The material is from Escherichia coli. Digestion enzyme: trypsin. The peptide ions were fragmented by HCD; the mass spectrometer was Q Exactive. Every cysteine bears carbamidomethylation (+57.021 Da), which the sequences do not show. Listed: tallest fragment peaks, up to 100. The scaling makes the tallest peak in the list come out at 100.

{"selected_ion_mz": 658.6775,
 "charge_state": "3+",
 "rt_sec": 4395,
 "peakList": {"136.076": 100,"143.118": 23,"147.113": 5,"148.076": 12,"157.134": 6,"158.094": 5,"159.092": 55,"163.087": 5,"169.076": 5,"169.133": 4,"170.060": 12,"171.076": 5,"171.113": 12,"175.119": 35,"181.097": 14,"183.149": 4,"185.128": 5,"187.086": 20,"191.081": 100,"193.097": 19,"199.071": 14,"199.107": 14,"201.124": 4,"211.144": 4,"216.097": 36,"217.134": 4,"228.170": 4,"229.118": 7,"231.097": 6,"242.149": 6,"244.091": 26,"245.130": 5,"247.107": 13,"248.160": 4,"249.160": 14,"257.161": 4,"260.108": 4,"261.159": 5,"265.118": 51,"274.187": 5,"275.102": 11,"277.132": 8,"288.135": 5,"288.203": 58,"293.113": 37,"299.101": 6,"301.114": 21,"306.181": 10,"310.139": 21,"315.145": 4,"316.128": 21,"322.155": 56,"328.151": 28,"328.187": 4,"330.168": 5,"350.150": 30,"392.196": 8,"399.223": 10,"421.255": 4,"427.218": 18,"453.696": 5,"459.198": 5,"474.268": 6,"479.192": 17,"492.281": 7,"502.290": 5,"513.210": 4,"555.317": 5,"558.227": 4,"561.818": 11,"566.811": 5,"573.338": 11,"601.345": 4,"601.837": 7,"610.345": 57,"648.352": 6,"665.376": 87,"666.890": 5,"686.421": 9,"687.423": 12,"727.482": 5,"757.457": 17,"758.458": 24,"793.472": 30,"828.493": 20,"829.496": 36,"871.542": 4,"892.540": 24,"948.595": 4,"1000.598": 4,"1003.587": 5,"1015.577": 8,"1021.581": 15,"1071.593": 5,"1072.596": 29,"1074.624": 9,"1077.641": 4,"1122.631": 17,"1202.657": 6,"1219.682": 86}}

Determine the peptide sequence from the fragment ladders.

Precursor m/z 658.6775 at 3+ works out to 1973.011 Da neutral mass.

The y series goes from the C-terminus, and its starting value is water plus a proton (19.018):
y1 175.119: +156.101 = R
y2 274.187: +99.068 = V
y3 421.255: +147.068 = F
y5 665.376: +244.121 = a mass that would fit F + P, or L/I + M
y6 793.472: +128.096 = K
y7 892.540: +99.068 = V
y8 1021.581: +129.041 = E
y9 1122.631: +101.050 = T
y10 1219.682: +97.051 = P
Going from the last y ion to the whole peptide (MH+): 754.34 = an unresolved gap

Start at 1.007 (a proton) and follow the b series from the N-terminus:
b2 350.150: +349.143 = a mass that would fit W + Y
b3 479.192: +129.042 = E

From b 479.192, y 1219.682 and the neutral mass: 276.15 = a mass that would fit L/I + Y

What the steps support is [gap 349.143]E[gap 276.15]PTEVK[gap 244.121]FVR; they leave the rest open.

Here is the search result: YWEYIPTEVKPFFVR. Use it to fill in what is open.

YW weighs 349.143, for the gap of 349.143.
YI weighs 276.147, for the gap of 276.15.
PF weighs 244.121, for the gap of 244.121.
The peptide's calculated mass is 1973.009 Da.

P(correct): 0.99
Fragment assignments:
175.119,y1
274.187,y2
421.255,y3
665.376,y5
793.472,y6
892.540,y7
1021.581,y8
1122.631,y9
561.818,y9 2+
1219.682,y10
610.345,y10 2+
666.890,y11 2+
350.150,b2
479.192,b3
158.094,y1-NH3
257.161,y2-NH3
648.352,y5-NH3
502.290,y8-H2O 2+
1202.657,y10-NH3
601.345,y10-H2O 2+
601.837,y10-NH3 2+
322.155,a2
171.113,int PT-CO
181.097,int PT-H2O
183.149,int IP-CO
199.107,int PT
201.124,int EV-CO
211.144,int IP
217.134,int PF-CO
228.170,int VK
229.118,int EV
231.097,int TE
245.130,int PF
265.118,int EY-CO
275.102,int EY-H2O
288.135,int WE-CO
293.113,int EY
310.139,int PTE-H2O
316.128,int WE
328.151,int PTE
330.168,int TEV
392.196,int PFF
427.218,int PTEV
555.317,int PTEVK
136.076,imm. Y
159.092,imm. W